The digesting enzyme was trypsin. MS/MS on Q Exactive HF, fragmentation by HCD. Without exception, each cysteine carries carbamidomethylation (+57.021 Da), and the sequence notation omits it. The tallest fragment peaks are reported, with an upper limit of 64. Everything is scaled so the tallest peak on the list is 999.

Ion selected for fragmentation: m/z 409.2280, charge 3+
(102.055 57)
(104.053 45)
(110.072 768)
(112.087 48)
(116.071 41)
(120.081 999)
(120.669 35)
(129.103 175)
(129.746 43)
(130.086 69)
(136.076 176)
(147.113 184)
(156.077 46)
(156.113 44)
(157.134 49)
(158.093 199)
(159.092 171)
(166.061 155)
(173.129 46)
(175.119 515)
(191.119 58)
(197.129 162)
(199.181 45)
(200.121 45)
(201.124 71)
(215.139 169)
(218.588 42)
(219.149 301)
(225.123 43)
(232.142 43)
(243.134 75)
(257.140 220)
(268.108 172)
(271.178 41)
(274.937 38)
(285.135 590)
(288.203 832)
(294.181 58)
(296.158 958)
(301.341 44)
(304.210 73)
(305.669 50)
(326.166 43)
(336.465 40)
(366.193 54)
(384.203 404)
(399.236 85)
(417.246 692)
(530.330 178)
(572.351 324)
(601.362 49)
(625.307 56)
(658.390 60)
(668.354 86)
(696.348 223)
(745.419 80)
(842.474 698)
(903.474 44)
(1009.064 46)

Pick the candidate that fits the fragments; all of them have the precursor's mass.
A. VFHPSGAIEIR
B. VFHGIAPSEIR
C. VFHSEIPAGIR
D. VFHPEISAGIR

A, sequence VFHPSGAIEIR.

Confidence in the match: high
Annotated peaks:
- 102.055: immonium E
- 110.072: immonium H
- 112.087: immonium R-NH3
- 120.081: immonium F
- 158.093: y1-NH3
- 175.119: y1
- 200.121: y3-H2O 2+
- 215.139: int IE-CO
- 219.149: a2
- 225.123: int IE-H2O
- 243.134: int IE
- 257.140: int FH-CO
- 271.178: y2-NH3
- 285.135: int FH
- 288.203: y2
- 366.193: b3-H2O
- 384.203: b3
- 399.236: y3-H2O
- 417.246: y3
- 530.330: y4
- 601.362: y5
- 625.307: b6
- 658.390: y6
- 668.354: a7
- 696.348: b7
- 745.419: y7
- 842.474: y8